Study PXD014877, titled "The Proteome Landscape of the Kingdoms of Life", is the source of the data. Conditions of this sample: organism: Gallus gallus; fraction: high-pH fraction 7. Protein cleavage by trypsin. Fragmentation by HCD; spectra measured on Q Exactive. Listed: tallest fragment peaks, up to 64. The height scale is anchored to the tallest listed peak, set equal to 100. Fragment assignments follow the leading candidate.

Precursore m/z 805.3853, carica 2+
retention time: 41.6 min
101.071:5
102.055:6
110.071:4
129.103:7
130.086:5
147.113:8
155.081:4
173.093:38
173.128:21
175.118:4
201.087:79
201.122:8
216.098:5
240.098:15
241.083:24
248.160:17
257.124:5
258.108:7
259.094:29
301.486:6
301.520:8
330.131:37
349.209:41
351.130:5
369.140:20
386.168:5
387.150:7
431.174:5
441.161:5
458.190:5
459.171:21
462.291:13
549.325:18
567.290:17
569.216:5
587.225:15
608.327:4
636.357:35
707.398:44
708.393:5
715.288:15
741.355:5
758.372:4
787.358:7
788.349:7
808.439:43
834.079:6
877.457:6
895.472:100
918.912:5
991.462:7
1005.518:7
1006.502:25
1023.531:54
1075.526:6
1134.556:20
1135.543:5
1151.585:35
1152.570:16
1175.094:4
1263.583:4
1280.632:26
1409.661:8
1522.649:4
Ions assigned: {"147.113": "y1 +K", "248.160": "y2 +T", "349.209": "y3 +T", "462.291": "y4 +I", "549.325": "y5 +S", "636.357": "y6 +S", "707.398": "y7 +A", "808.439": "y8 +T", "895.472": "y9 +S", "1023.531": "y10 +Q", "1151.585": "y11 +Q", "1280.632": "y12 +E", "1409.661": "y13 +E", "201.087": "b2 +AE", "330.131": "b3 +E", "459.171": "b4 +E", "587.225": "b5 +Q", "715.288": "b6 +Q", "129.103": "y1-H2O", "130.086": "y1-NH3", "877.457": "y9-H2O", "1005.518": "y10-H2O", "1006.502": "y10-NH3", "1134.556": "y11-NH3", "567.290": "y11-H2O^2+", "441.161": "b4-H2O", "569.216": "b5-H2O", "173.093": "a2", "431.174": "a4", "173.128": "int. SI-CO", "201.122": "int. SI", "216.098": "int. QS", "240.098": "int. EQ-H2O", "241.083": "int. EE-H2O", "257.124": "int. QQ", "258.108": "int. EQ", "259.094": "int. EE", "369.140": "int. EEQ-H2O", "386.168": "int. EQQ", "387.150": "int. EEQ", "101.071": "Imm-Q", "102.055": "Imm-E"}
Peptide candidates:
1) AEEEQQSTASSITTK (confidence 90%)
Mods: none
Calculated monoisotopic mass: 1608.7479 Da
Mass error: +5.1 ppm
Intensity explained: 88%
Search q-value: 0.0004
Observed mass: 1608.756 Da